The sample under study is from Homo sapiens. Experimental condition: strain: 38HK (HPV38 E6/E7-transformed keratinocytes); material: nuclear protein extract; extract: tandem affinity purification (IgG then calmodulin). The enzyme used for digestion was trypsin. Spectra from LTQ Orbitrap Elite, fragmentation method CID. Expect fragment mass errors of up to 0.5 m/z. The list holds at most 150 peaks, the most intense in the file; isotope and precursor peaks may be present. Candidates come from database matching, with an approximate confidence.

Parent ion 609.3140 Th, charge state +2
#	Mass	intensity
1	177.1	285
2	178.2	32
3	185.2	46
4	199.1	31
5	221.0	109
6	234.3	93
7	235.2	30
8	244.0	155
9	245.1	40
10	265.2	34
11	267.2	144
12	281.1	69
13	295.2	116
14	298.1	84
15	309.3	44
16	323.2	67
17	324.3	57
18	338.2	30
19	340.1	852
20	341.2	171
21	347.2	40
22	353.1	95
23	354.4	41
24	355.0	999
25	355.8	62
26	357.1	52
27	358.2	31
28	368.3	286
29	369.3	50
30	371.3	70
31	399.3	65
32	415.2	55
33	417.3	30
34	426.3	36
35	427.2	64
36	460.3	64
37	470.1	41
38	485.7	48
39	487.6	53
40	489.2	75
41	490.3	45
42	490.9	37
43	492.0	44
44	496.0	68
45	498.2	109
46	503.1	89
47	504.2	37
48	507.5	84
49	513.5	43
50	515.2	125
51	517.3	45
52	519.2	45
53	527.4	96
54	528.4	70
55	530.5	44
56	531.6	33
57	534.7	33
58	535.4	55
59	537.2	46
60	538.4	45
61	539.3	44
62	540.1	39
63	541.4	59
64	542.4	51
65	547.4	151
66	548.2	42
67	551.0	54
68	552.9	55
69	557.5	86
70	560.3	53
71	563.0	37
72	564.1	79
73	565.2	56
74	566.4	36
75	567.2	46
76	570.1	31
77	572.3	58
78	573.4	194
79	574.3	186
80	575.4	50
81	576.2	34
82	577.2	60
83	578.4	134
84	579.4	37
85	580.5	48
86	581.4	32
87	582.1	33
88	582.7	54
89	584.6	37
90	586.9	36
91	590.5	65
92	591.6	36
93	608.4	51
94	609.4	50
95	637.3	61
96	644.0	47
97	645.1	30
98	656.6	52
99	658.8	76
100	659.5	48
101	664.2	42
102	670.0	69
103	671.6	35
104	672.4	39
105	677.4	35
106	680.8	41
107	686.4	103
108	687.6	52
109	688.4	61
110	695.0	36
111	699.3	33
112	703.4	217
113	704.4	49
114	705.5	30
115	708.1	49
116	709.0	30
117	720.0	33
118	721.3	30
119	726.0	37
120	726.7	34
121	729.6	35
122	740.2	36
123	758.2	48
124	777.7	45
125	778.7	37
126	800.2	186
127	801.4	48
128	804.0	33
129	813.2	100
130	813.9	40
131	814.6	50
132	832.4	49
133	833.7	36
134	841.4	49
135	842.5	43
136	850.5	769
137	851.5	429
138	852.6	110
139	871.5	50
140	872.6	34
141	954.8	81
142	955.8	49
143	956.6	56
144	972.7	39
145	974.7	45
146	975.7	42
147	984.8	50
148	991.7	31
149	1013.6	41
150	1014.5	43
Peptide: (cam)-FYFENLLSK (prob. 85%)
Modifications: carbamidomethylation on the N-terminus | Elemental formula: C59H84N12O16 | Error: +0.5 ppm | Matched intensity: 31% | Cleavages seen: 7 of 8 | Protein's organism: Homo sapiens
Annotation: y2 = 234.3, y3 = 347.2, y5 = 574.3, y6 = 703.4, y7 = 850.5, y8++ = 507.5, b2 = 368.3, b3 = 515.2, b5 = 758.2, y6-NH3 = 686.4, a1 = 177.1, a2 = 340.1, b2 M+1 = 369.3, y5 M+1 = 575.4, y6-NH3 M+1 = 687.6, y6 M+1 = 704.4, y7 M+1 = 851.5